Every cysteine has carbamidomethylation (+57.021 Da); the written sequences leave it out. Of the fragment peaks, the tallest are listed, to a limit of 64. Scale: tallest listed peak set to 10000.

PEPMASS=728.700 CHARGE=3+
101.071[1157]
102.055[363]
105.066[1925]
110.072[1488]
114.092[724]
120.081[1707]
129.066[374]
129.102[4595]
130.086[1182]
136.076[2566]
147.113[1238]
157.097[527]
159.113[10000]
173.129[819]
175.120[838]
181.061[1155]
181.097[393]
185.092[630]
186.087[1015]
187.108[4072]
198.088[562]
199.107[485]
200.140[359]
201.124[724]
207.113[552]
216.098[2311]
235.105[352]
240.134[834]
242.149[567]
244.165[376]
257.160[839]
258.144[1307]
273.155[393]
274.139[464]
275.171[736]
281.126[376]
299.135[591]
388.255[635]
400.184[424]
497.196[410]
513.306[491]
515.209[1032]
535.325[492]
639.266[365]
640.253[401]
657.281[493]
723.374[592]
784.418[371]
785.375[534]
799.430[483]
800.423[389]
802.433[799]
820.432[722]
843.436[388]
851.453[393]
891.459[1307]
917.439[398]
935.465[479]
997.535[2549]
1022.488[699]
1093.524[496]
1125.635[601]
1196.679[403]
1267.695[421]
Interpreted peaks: 147.113 is y_1 | 275.171 is y_2 | 388.255 is y_3 | 535.325 is y_4 | 799.430 is y_6 | 997.535 is y_8 | 1125.635 is y_9 | 1196.679 is y_10 | 1267.695 is y_11 | 891.459 is y_16^2 | 187.108 is b_2 | 274.139 is b_3 | 129.102 is y_1-H2O | 130.086 is y_1-NH3 | 257.160 is y_2-H2O | 258.144 is y_2-NH3 | 159.113 is a_2 | 157.097 is int(PS-CO) | 181.097 is int(PT-H2O) | 185.092 is int(PS) | 198.088 is int(NT-H2O) | 199.107 is int(PT) | 200.140 is int(AK) | 216.098 is int(NT) | 242.149 is int(LQ) | 281.126 is int(PSN-H2O) | 299.135 is int(PSN) | 400.184 is int(PSNT) | 515.209 is int(PSNTD) | 723.374 is int(PTYTFL) | 101.071 is immonium Q | 120.081 is immonium F | 136.076 is immonium Y
Peptide: SVSQ[+0.9840]PSNTDAAKPTYTFLQK
Chance of being right: 0.85
Other candidates: SVSQPSNTDAAKPTYTFLQK with an M+1 precursor (0.10); SVSQPSN[+0.9840]TDAAKPTYTFLQK (0.05)
Theoretical neutral mass: 2183.0746 Da
Bond coverage: 12 of 19
Source protein: Sentrin-specific protease 7 (SENP7, Q9BQF6)
Residues: 699-718
Neutral mass: 2183.078 Da
Residues the ladder does not order: S1-V2, P5-D9, P13-T14, Y15-T16

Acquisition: This sample is of Homo sapiens origin. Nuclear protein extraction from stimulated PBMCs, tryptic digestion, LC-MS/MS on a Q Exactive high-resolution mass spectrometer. Conditions of this sample: material: peripheral blood mononuclear cells; treatment: inflammatory stimulation; extract: nuclear proteins; method: Q Exactive LC-MS/MS. Digestion was done with trypsin. Spectra were acquired by HCD fragmentation.